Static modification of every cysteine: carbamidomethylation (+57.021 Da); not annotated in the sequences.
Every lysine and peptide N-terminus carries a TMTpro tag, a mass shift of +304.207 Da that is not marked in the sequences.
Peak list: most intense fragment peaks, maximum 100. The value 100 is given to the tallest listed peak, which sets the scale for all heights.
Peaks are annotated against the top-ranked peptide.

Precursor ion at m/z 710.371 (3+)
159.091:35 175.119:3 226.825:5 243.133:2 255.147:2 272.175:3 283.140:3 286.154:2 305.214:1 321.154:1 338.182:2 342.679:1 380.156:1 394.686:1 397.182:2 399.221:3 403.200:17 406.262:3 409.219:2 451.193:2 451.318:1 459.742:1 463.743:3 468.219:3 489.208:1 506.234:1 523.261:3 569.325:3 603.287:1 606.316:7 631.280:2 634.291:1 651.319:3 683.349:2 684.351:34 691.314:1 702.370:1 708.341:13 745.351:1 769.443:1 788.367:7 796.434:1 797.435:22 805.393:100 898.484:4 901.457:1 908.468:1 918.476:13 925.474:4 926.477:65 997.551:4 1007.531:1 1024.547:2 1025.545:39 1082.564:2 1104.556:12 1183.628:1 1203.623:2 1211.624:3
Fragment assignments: 159.091 [Imm-W], 175.119 [y1], 243.133 [int. LE], 283.140 [int. PGQ], 286.154 [int. VW], 305.214 [cleaved tag], 321.154 [y2-NH3], 338.182 [y2], 394.686 [y7-NH3 2+], 397.182 [int. PGQN], 403.200 [y7 2+], 406.262 [b1], 409.219 [y3], 459.742 [y8 2+], 468.219 [int. PGQNA], 506.234 [y4-NH3], 523.261 [y4], 569.325 [b2], 631.280 [int. PGQNAY], 634.291 [y5-NH3], 651.319 [y5], 684.351 [b3], 691.314 [y6-NH3], 708.341 [y6], 769.443 [a4], 788.367 [y7-NH3], 797.435 [b4], 805.393 [y7], 898.484 [a5], 901.457 [y8-NH3], 908.468 [b5-H2O], 918.476 [y8], 926.477 [b5], 997.551 [a6], 1007.531 [b6-H2O], 1025.545 [b6], 1104.556 [y9], 1183.628 [a7], 1203.623 [y10], 1211.624 [b7]
Top hit: TYDLEVWLPGQNAYR - 99%
Mods: only the fixed ones | Chemical formula: C92[13C]7H146N22[15N]2O28 | Calculated mass: 2128.0914 Da | Share of listed intensity explained: 91% | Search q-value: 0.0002 | Source protein: Serine--tRNA ligase (serS, Q6MRK1) | Position in protein: 341-355 | Taxon: Bdellovibrio bacteriovorus | Measured neutral mass: 2128.091 Da | Stretches of unproven order: none

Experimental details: Sample species: Bdellovibrio bacteriovorus HD100. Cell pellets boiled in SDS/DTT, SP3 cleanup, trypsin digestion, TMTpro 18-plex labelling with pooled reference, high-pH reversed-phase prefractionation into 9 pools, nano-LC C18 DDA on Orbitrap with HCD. Experimental condition: strain: HD100 and K-12 MG1655; material: cell pellet; genotype: wild type; medium: Ca/HEPES buffer. Protein cleavage by trypsin. Measured on Orbitrap Fusion Lumos.